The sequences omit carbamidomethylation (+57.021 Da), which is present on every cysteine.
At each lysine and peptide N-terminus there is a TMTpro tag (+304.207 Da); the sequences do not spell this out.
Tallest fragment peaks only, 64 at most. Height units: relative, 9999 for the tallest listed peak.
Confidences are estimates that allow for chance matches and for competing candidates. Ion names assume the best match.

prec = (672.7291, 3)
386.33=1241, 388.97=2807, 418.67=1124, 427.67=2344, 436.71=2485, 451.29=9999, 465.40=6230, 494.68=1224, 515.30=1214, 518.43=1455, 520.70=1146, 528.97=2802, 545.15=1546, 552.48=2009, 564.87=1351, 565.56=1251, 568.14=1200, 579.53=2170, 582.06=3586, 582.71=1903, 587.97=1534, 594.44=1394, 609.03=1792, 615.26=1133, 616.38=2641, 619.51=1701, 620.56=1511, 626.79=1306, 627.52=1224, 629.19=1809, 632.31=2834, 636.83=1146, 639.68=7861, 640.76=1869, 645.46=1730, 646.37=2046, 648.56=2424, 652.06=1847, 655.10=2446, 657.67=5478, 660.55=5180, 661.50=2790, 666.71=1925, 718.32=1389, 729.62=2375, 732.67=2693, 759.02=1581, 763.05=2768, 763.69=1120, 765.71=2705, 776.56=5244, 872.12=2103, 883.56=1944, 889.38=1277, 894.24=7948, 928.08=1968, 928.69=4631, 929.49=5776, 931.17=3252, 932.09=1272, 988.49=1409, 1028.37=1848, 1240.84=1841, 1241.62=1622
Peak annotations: 451.29 y1 +K, 552.48 y2 +T, 639.68 y3 +S, 776.56 y4 +H, 388.97 y4++, 988.49 y6 +VL, 518.43 b2 +VN, 615.26 b3 +P, 929.49 b6 +QEG, 465.40 b6++, 1240.84 b9 +VVL, 640.76 y3 isotope
Best candidate: VNPQEGVVLHSTK
Conf.: 0.99
PTMs: only the fixed ones
Chemical formula: C77[13C]14H152N20[15N]4O26
Calculated monoisotopic mass: 2015.1661 Da
Precursor error: -0.3 ppm
Bonds covered: 8 of 12
Taxon: Mus musculus
Neutral mass: 2015.165 Da
Residues the ladder does not order: V1-N2, Q4-G6, V8-L9

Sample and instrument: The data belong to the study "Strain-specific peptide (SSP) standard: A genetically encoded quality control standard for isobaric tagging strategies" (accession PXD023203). Sample organism: Mus musculus. Mouse liver proteins digested with trypsin, peptides labelled with TMTpro 16-plex, pooled 1:1 across channels, C18 SPE; Orbitrap Eclipse LC-MS with hrMS2, SPS-MS3 or RTS-MS3 acquisition, with or without FAIMS. The sample: material: liver; mixed channels: liver from 8 mouse strains (129S1/SvImJ, A/J, C57BL/6J, CAST/EiJ, NOD/ShiLtJ, NZO/HlLtJ, PWK/PhJ, WSB/EiJ). The protease here was trypsin. Spectra were acquired by CID fragmentation; the instrument was Orbitrap Eclipse. Low-resolution MS/MS; allow 0.5 m/z on fragment masses.